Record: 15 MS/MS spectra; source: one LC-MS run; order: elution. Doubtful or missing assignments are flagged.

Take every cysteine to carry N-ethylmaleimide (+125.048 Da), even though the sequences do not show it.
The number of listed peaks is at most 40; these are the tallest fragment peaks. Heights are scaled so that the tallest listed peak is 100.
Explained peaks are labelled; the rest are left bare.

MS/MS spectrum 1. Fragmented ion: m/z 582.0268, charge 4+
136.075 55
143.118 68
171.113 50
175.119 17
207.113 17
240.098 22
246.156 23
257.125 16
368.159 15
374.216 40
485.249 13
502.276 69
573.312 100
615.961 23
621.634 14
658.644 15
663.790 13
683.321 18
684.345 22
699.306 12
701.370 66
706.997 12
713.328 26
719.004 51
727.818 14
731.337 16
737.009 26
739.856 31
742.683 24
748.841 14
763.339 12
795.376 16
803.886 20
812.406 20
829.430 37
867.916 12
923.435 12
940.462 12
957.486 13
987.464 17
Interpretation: unassigned

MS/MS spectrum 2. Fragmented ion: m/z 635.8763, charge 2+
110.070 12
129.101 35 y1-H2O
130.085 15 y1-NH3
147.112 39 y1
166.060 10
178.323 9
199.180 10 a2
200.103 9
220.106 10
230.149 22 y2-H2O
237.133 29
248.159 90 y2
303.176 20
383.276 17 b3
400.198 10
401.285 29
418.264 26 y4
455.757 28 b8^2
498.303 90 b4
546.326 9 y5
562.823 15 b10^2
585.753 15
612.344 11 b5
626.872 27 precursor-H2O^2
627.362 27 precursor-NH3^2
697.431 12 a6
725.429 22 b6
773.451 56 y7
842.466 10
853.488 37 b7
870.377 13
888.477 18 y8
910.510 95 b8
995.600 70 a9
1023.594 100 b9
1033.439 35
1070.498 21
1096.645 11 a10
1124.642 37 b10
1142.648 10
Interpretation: ILRDNIQGITK
Est. probability: 99%
Elemental formula: C55H99N17O17
Mass error: -1.9 ppm
Backbone bonds with an ion: 8 of 10
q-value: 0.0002
Order not shown by the fragments: I1-R3

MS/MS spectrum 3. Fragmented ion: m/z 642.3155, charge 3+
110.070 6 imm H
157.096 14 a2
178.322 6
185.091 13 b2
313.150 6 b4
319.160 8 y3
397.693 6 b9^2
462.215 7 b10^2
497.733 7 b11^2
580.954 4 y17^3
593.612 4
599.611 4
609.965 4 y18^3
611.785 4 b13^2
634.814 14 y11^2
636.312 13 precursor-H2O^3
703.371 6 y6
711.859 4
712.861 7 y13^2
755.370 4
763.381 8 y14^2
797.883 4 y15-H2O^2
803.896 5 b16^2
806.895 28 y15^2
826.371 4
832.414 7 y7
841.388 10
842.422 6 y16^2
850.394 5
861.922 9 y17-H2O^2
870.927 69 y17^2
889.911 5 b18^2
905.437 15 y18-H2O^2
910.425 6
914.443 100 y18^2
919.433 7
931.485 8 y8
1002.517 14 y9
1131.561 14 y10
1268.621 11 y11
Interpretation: PSGASTGVHEAVELRDGDK
Est. probability: 99%
Elemental formula: C79H129N25O31
Mass error: -2.1 ppm
Backbone bonds with an ion: 14 of 18
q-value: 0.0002
Order not shown by the fragments: G7-V8, L14-D16, G17-D18

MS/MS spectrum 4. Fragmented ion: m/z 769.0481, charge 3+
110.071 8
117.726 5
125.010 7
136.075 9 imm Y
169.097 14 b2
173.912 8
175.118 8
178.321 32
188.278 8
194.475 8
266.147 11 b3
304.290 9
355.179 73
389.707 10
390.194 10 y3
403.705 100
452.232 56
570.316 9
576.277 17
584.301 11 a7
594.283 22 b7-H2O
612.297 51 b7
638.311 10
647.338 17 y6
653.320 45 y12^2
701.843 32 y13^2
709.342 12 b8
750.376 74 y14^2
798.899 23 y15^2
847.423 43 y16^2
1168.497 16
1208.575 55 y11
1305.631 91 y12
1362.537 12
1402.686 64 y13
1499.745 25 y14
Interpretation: PAPSSTAPPPPPPATYETGVQDK
Est. probability: 90%
Elemental formula: C103H157N25O35
Mass error: -2.1 ppm
Backbone bonds with an ion: 10 of 22
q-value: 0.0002
Order not shown by the fragments: P1-A2, S4-A7, P13-E17, T18-V20, Q21-K23

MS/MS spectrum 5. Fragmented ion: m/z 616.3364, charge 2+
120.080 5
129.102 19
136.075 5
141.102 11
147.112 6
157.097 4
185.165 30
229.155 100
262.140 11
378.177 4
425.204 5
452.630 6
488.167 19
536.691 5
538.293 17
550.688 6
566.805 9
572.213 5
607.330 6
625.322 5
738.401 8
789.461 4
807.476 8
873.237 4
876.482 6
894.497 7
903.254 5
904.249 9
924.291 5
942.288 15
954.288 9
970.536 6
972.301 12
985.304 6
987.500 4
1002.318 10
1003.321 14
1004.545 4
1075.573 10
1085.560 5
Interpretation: unidentified

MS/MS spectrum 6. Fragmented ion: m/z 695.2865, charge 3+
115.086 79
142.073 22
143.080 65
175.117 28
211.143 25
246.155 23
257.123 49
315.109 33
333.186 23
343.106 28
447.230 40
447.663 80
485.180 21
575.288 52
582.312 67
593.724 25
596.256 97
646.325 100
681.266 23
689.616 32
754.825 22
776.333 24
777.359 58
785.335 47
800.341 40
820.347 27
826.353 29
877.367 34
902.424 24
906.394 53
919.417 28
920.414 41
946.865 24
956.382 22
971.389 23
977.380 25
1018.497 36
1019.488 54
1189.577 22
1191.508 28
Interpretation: no peptide assigned

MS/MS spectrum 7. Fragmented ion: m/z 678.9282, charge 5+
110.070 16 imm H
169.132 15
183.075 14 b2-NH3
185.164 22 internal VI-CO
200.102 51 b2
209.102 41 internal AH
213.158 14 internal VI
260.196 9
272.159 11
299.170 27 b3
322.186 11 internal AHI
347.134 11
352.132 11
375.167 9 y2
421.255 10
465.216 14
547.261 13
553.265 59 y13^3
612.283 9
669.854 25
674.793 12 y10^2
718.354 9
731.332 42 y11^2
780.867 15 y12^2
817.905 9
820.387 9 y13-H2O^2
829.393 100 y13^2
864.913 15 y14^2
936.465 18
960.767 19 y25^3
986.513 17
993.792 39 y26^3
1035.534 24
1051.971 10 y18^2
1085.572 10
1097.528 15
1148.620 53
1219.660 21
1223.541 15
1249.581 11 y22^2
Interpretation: AQVIVMNHPGQIGN(-nh3)GYAPVLDCHTAHIACK
Est. probability: 35%

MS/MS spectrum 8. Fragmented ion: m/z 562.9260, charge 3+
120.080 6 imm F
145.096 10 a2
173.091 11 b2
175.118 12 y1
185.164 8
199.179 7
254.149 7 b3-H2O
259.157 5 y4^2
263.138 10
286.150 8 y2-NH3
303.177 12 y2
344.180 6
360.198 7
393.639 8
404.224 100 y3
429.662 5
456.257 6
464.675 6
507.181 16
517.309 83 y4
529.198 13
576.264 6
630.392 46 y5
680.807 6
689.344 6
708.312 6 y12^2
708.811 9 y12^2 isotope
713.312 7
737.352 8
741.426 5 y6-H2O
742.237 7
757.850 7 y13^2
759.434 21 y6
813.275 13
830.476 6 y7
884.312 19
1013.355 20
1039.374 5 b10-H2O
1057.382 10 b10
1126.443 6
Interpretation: ATVAQFDAAELITQR with an iron(III) ion in place of three protons (+52.911 Da) (unlocalised)
Est. probability: 90%

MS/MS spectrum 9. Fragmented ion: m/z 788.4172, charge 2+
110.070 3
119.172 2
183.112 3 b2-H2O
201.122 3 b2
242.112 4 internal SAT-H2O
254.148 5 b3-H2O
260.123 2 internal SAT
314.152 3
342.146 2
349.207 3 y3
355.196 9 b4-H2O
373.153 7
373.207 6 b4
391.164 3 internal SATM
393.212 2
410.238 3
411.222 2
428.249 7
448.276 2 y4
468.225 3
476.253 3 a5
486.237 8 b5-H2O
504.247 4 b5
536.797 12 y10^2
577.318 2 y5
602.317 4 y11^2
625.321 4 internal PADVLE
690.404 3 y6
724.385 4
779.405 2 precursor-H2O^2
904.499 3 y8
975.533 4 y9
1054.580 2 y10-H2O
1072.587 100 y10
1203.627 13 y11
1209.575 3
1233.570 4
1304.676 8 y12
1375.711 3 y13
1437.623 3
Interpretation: LSATMPADVLEVTTK
Est. probability: 99%
Elemental formula: C68H118N16O24S
Mass error: -1.7 ppm
Backbone bonds with an ion: 10 of 14
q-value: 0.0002
Order not shown by the fragments: L1-S2, D8-V9, T13-K15

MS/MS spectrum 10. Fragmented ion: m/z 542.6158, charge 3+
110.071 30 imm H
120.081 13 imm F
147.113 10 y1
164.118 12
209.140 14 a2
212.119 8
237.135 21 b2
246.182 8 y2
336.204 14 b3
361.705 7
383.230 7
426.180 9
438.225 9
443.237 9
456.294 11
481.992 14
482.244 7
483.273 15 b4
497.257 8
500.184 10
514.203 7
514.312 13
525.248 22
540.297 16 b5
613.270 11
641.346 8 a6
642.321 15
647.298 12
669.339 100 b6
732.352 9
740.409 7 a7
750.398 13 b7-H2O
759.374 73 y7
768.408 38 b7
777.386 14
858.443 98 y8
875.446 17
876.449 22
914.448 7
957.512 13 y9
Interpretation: HVVFGEVVDGMD(-h2o)IVK
Est. probability: 45%
Lower-ranked matches: HVVFGEVVD(-h2o)GMDIVK 40%
The peaks do not settle the modification site.

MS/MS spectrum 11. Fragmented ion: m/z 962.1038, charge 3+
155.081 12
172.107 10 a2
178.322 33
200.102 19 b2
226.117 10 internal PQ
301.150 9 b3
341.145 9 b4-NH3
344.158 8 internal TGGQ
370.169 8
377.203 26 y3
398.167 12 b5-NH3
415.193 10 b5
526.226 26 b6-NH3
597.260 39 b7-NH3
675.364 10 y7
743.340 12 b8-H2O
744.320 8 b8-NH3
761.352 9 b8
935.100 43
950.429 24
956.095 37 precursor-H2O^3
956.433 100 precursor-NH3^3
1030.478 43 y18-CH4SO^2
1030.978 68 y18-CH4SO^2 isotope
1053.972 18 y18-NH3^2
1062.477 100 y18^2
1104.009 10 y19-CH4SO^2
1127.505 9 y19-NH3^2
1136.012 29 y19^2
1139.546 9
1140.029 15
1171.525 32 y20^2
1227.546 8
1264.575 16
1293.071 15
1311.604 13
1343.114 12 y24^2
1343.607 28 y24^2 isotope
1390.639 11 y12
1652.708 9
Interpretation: QATGGQAFPQM(ox)VFDHW(diox)QTMGGAITEK
Est. probability: 20%
Lower-ranked matches: QATGGQAFPQM(ox)VFDHWQTM(diox)GGAITEK 15%
The peaks do not settle the modification site.

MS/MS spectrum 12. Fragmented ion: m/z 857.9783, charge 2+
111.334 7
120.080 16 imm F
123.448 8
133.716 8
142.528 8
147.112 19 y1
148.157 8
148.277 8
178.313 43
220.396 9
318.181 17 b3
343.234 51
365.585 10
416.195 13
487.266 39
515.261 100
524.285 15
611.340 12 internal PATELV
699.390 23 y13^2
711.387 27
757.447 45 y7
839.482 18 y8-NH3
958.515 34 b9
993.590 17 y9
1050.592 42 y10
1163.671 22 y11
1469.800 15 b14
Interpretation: GLFYAIGHVPATELVK
Est. probability: 90%
Elemental formula: C82H127N19O21
Mass error: -1.9 ppm
Backbone bonds with an ion: 7 of 15
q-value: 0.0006
Order not shown by the fragments: G1-F3, Y4-A5, H8-V9, P10-L14

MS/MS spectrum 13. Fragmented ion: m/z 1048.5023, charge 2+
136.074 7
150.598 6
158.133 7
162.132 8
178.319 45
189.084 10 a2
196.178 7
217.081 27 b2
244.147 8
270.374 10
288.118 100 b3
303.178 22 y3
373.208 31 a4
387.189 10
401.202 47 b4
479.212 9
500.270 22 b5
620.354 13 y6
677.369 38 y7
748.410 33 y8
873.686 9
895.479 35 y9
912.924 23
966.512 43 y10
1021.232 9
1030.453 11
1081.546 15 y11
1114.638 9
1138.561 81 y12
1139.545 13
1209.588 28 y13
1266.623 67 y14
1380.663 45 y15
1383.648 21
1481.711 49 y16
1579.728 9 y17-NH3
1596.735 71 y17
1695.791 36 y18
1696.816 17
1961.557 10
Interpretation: SEAIVDTNGAGDAFAGGFLGAR
Est. probability: 99%
Elemental formula: C90H138N26O32
Mass error: -3.3 ppm
Backbone bonds with an ion: 16 of 21
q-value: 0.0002
Order not shown by the fragments: S1-E2, G17-L19, G20-R22

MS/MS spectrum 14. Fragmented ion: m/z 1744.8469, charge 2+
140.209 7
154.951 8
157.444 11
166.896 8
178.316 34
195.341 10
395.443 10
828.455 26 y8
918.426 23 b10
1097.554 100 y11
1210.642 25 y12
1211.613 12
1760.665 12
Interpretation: SQGAAPSGYVPNTNADGTYNVTLIPGDGIGPEISR
Est. probability: 60%

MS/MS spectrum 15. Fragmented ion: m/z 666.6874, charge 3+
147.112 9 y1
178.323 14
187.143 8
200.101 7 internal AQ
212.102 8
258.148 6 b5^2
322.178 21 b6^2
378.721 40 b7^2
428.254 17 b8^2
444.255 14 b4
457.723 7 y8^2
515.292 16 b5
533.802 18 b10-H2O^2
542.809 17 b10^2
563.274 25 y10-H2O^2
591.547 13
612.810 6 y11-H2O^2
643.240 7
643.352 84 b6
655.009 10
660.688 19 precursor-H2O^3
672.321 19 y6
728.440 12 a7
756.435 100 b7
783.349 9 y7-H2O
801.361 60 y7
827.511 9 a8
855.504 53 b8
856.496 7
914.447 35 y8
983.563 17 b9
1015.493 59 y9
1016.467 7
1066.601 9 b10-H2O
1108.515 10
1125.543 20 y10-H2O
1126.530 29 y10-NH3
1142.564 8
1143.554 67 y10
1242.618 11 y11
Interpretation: RSTVAQLVQTLEEN(-nh3)DALK
Est. probability: 70%

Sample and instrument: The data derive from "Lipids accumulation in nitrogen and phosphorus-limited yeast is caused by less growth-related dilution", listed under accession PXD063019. Species in the dataset: Yarrowia lipolytica and Rhodotorula toruloides. Cryomilled cells lysed in SDS, reduced, NEM-alkylated, methanol-chloroform precipitated, UPS2 spiked, LysC/trypsin digested, medium-pH reverse-phase fractionated into 24 fractions; label-free DDA on nLC-1200 with Orbitrap Fusion Lumos, 90-min gradient. Sample conditions: strain: IFO0880; material: cells; method: label-free data-dependent acquisition, Orbitrap Fusion Lumos. Proteins were cut into peptides with trypsin. Fragmentation technique: HCD.